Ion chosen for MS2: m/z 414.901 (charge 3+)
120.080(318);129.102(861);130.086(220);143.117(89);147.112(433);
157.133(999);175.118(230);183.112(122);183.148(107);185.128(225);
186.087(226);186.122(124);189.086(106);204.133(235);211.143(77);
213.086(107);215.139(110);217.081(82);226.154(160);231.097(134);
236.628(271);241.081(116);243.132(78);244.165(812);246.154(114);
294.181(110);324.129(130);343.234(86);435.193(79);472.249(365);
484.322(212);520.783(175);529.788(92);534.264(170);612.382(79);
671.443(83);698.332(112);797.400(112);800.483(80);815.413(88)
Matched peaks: 147.112 y(1) | 244.165 y(2) | 343.234 y(3) | 671.443 y(6) | 800.483 y(7) | 529.788 y(9)++ | 185.128 b(2) | 129.102 y(1)-H2O | 130.086 y(1)-NH3 | 226.154 y(2)-H2O | 520.783 y(9)-H2O++ | 157.133 a(2)
Sequence: ALEEESKIVPK
Conf.: 99%
Not ruled out: none close
Monoisotopic mass: 1241.6867 Da | Bonds covered: 6 of 10 | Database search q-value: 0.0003 | Protein match: Transglycosylase SLT domain-containing protein (Ferpe_0317, H9UAB5) | Protein positions: 52-62 | Order taken from the database: A1-L2, S6-I8

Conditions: Sample: Fervidobacterium pennivorans DSM 9078. The protease here was trypsin. The peptides were measured on Orbitrap Exploris 480.